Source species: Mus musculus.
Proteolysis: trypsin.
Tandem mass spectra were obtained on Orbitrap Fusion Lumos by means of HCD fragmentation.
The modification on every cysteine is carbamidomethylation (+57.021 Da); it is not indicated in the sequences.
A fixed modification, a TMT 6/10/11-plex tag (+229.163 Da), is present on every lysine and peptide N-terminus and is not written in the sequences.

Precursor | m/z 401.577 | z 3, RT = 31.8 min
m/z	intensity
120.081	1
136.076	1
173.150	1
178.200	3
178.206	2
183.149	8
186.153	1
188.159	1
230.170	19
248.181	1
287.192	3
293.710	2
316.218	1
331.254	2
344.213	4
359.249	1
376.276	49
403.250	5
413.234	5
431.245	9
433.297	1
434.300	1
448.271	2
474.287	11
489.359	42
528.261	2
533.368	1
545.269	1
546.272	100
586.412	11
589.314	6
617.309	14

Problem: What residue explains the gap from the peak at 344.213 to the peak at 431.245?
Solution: With a residue mass of 87.032, serine (S) matches the gap of 87.032.

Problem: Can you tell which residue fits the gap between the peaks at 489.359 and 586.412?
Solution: The interval measures 97.053 and matches proline (P), residue mass 97.053.

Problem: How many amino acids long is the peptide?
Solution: 8 residues in total.

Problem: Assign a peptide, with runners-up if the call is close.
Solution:
- GGSDAPLK (prob. 99%)

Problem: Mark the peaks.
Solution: 230.170: intact tag; 287.192: b1; 293.710: y3++; 316.218: a2; 344.213: b2; 359.249: y1-NH3; 376.276: y1; 403.250: a3; 413.234: b3-H2O; 431.245: b3; 489.359: y2; 528.261: b4-H2O; 546.272: b4; 586.412: y3; 589.314: a5; 617.309: b5

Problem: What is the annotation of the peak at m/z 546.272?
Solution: You are looking at b4 at m/z 546.272, which corresponds to the first 4 residues (GGSD), charge 1+.

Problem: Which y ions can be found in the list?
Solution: y1, y2 and y3.

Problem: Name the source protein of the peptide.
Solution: Probable gluconokinase (Idnk, Q8R0J8), residues 97 to 104.